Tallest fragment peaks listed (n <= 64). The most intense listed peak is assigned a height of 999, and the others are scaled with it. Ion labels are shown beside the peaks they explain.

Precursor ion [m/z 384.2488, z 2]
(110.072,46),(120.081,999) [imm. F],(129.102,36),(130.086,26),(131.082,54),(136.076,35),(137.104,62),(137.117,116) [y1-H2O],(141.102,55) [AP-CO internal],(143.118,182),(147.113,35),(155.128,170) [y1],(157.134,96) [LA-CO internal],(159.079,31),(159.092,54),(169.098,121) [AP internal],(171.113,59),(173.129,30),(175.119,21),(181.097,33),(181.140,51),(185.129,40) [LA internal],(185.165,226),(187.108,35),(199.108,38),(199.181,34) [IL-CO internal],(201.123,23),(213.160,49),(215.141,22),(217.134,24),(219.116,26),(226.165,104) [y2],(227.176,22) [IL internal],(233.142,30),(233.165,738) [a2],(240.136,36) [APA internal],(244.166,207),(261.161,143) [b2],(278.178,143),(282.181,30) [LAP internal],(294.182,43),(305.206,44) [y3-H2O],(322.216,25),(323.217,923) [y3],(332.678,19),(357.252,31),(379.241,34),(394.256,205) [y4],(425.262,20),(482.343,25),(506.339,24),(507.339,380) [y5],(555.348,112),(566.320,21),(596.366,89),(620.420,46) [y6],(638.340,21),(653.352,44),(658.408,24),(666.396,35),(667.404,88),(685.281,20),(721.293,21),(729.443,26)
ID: FILAPAK[Label:13C(6)15N(2)]
Posterior probability: 99%
Mods: a heavy SILAC label on K7 | Chemical formula: C32[13C]6H62N6[15N]2O8 | Calculated mass: 766.4833 Da | Bond coverage: 6 of 6 | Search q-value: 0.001 | Source protein: Prolyl 4-hydroxylase subunit alpha-1 (P4HA1, P13674) | Position in protein: 321-327 | Protein's organism: Homo sapiens | Observed mass: 766.483 Da

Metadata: Source species: Homo sapiens. Conditions of this sample: strain: SNU-1; material: cells; health: stomach cancer; fraction: fraction 7. Protein cleavage by trypsin. The instrument in this experiment was Q Exactive; ions were fragmented by HCD.